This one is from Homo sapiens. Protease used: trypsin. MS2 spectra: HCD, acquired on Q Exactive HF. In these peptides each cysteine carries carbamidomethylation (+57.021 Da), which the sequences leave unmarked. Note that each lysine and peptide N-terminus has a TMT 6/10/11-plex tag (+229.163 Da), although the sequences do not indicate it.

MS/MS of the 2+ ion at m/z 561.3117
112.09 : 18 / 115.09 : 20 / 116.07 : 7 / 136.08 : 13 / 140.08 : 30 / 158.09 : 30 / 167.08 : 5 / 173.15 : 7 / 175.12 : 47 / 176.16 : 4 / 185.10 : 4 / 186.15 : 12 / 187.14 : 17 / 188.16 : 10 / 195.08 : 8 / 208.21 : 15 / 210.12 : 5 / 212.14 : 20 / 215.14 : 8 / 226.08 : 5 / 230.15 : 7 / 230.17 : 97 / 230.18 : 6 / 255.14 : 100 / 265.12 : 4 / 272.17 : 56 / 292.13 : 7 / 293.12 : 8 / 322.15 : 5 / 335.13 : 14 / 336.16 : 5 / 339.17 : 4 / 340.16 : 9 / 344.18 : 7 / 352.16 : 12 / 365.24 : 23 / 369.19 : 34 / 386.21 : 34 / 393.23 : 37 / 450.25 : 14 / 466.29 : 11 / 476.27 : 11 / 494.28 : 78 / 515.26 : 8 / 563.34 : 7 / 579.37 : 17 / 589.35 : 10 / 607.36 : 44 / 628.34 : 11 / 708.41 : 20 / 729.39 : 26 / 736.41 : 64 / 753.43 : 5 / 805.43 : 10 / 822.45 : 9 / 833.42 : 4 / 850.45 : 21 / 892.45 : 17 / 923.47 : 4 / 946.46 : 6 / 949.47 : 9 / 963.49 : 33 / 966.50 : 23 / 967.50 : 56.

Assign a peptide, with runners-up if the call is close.
YTIENPR - very strong, 99%

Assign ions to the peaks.
immonium R-NH3 = 112.09, immonium Y = 136.08, y1-NH3 = 158.09, y1 = 175.12, TI-CO internal = 187.14, TI internal = 215.14, cleaved tag = 230.17, y2-NH3 = 255.14, y2 = 272.17, TIE internal = 344.18, a1 = 365.24, y3-NH3 = 369.19, y3 = 386.21, b1 = 393.23, a2 = 466.29, b2-H2O = 476.27, b2 = 494.28, y4 = 515.26, a3 = 579.37, b3-H2O = 589.35, b3 = 607.36, y5 = 628.34, a4 = 708.41, y6 = 729.39, b4 = 736.41, a5 = 822.45, b5-NH3 = 833.42, b5 = 850.45

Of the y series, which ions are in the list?
y1, y2, y3, y4, y5 and y6.

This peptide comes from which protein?
Staphylococcal nuclease domain-containing protein 1 (SND1, Q7KZF4), residues 178 to 184.